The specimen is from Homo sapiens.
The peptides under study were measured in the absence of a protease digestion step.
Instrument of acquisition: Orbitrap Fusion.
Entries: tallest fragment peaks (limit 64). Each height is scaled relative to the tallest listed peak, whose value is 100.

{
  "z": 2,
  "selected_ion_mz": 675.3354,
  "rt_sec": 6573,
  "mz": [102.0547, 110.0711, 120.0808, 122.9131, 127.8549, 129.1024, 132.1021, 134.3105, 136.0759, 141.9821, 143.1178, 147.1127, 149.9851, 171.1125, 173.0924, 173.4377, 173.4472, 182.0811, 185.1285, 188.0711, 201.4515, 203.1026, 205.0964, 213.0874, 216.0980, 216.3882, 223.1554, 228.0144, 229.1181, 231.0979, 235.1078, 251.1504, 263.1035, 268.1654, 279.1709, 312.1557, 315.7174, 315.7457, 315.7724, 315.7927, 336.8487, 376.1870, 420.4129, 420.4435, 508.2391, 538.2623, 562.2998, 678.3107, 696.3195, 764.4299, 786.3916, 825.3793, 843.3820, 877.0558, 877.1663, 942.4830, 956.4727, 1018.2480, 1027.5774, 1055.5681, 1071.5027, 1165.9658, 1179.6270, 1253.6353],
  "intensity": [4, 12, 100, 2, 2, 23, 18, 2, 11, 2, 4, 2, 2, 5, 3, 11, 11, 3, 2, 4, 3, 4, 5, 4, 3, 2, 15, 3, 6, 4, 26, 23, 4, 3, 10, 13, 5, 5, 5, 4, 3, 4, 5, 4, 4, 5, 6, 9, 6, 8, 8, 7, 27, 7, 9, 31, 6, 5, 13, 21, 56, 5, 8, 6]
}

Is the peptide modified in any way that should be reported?
No reportable modification.

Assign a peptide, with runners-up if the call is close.
KTYDTSFLDFL (high, 99%)

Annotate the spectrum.
120.0808 → immonium F
132.1021 → y1
136.0759 → immonium Y
229.1181 → internal-LD
235.1078 → internal-SF
263.1035 → internal-DF
279.1709 → y2
376.1870 → b3-NH3
508.2391 → b4
678.3107 → b6-H2O
696.3195 → b6
825.3793 → b7-H2O
843.3820 → b7
956.4727 → b8
1071.5027 → b9

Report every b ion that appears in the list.
b4, b6, b7, b8 and b9.

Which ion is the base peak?
What appears at m/z 120.0808 is immonium F, namely the immonium ion of phenylalanine.